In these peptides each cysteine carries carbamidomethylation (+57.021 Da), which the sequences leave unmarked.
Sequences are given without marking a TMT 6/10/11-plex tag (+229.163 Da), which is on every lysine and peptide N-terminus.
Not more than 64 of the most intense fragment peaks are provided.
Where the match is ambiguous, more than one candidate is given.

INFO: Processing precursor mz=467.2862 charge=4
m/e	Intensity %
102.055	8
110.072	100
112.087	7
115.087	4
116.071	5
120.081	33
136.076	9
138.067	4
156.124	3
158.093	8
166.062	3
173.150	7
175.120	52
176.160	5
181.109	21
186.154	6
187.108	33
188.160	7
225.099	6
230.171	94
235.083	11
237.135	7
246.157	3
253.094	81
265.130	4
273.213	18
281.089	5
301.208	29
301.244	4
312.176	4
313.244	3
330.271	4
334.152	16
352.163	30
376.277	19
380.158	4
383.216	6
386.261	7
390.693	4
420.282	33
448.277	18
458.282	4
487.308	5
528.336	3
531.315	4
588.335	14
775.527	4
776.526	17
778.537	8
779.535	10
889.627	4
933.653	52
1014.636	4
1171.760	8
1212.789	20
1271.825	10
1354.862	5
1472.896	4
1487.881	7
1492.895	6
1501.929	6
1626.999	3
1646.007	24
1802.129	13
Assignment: AFM[Oxidation]GPLKKDR
How sure: 0.90
Modified residues: oxidation on M3; Elemental formula: C76[13C]12H147N18[15N]3O20S; Precursor error: -0.5 ppm; Bond coverage: 4 of 9; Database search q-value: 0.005; Protein: Large ribosomal subunit protein uL3 (RPL3, P39023); Taxon: Homo sapiens; Observed mass: 1865.116 Da; Residues the ladder does not order: G4-D9
Identified fragments:
112.087: immonium R-NH3
120.081: immonium F
158.093: y1-NH3
175.120: y1
230.171: tag ion
273.213: a1
301.208: b1
420.282: a2
448.277: b2
531.315: b3-CH4SO
588.335: b4-CH4SO
1271.825: y7
1354.862: y8-CH4SO
1501.929: y9-CH4SO

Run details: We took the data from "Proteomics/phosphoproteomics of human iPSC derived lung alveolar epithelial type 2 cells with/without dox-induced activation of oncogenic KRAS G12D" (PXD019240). Species: Homo sapiens. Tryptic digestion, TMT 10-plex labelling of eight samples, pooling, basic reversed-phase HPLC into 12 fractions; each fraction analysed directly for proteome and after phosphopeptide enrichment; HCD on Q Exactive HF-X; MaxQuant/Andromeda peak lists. Experimental condition: strain: iPSC line with NKX2-1 GFP and SFTPC tdTomato reporters; material: iPSC-derived alveolar epithelial type 2 cells; genotype: doxycycline-inducible KRAS G12D in AAVS1; extract: whole proteome; tmt mix: doxycycline vs vehicle. The peptides result from digestion with trypsin. Data acquired on Q Exactive HF-X. Note that fragments of known charge are reported as if singly charged.